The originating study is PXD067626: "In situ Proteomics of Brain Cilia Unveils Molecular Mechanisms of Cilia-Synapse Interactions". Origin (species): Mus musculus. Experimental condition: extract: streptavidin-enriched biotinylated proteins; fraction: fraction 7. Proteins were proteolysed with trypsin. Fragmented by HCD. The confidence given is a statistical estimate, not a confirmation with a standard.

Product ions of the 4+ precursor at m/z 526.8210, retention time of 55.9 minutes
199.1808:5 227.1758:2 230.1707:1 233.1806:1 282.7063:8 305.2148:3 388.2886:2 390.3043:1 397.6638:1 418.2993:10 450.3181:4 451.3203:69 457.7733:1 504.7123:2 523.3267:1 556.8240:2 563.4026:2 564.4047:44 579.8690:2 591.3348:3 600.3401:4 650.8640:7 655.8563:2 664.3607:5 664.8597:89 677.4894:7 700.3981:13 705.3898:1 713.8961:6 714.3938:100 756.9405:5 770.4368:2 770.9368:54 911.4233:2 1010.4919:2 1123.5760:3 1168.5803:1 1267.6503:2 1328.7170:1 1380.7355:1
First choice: (tmtpro)-IPQDRPTSEVLLK(tmtpro) - 0.99
Elemental formula: C82[13C]14H164N20[15N]4O27 | Mass error: +0.0 ppm | Bond coverage: 8 of 12 | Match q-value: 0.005 | Measured neutral mass: 2103.255 Da | Residues the ladder does not order: P2-R5, P6-T7
Interpreted peaks: y1 = 451.32 | y2 = 564.40 | y2^2+ = 282.71 | y3 = 677.49 | b1 = 418.30 | b5^2+ = 457.77 | b7^2+ = 556.82 | b8^2+ = 600.34 | b9 = 1328.72 | b9^2+ = 664.86 | b10^2+ = 714.39 | b11^2+ = 770.94 | b8-H2O^2+ = 591.33 | b9-H2O^2+ = 655.86 | b10-H2O^2+ = 705.39 | a1 = 390.30 | int LL-CO = 199.18 | int LL = 227.18 | intact tag = 305.21